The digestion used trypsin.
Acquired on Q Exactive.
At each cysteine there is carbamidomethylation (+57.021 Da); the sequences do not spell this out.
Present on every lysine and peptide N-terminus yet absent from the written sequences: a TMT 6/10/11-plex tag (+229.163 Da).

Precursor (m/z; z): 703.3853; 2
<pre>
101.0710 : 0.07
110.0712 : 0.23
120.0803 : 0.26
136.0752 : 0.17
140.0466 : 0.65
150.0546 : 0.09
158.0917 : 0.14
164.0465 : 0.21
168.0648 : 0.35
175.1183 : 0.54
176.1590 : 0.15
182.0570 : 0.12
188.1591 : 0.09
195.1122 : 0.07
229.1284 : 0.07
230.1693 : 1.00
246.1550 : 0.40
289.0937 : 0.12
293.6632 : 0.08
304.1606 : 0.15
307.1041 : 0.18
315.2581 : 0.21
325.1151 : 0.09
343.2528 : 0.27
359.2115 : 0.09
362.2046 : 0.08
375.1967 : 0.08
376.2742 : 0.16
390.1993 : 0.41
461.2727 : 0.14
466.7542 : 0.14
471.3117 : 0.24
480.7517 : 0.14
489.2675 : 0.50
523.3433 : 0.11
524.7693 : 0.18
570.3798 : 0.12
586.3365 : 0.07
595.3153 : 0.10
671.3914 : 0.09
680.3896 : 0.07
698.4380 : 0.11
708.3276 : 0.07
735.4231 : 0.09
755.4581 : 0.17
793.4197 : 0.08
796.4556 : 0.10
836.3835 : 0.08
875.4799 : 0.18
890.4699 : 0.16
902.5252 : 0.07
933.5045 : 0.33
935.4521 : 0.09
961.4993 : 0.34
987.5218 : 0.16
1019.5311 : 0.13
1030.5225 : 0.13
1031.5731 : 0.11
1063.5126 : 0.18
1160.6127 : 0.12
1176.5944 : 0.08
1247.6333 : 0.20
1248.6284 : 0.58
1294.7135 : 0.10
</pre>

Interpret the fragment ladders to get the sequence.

With m/z 703.3853 and charge 2+, the precursor has a neutral mass of 1404.756 Da.

y series, C-terminal end first, starting from the mass of water plus a proton (19.018):
y1 175.1183: +156.1005 = R
y2 246.1550: +71.0367 = A
y3 375.1967: +129.0417 = E
y(n) 708.3276: +333.1309 = maybe F + W, or M(+15.99) + W; order not shown
y(n) 836.3835: +128.0559 = Q
y(n) 935.4521: +99.0686 = V
y(n) 1063.5126: +128.0605 = Q
From the last y ion up to MH+: 342.25 = L/I with the terminal +229.16

From the N-terminus, the b series, with one proton (1.007) as its origin:
b1 343.2528: +342.2455 = L/I with the terminal +229.16
b2 471.3117: +128.0589 = Q
b3 570.3798: +99.0681 = V
b4 698.4380: +128.0582 = Q
b5 755.4581: +57.0201 = G
b6 902.5252: +147.0671 = F
b7 1031.5731: +129.0479 = E
b8 1160.6127: +129.0396 = E
(MH+ - H2O) less the final b ion: 227.14 = maybe A + R, or L/I + N, or Q + V; order not shown

Spectrum assigned to IQVQGFEEAR (calc. 1404.756 Da). The mass differences alone cannot distinguish L from I.

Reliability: 0.99
Fragment assignments: tag ion at 230.1693, y1 at 175.1183, y2 at 246.1550, b1 at 343.2528, imm(F) at 120.0803, b2 at 471.3117, a1 at 315.2581, y9 at 1063.5126, b5 at 755.4581, y1-NH3 at 158.0917, b3 at 570.3798, b8 at 1160.6127, b4 at 698.4380, b7 at 1031.5731, y8 at 935.4521, y3 at 375.1967, y7 at 836.3835, y2-NH3 at 229.1284, b6 at 902.5252, imm(Q) at 101.0710, y6 at 708.3276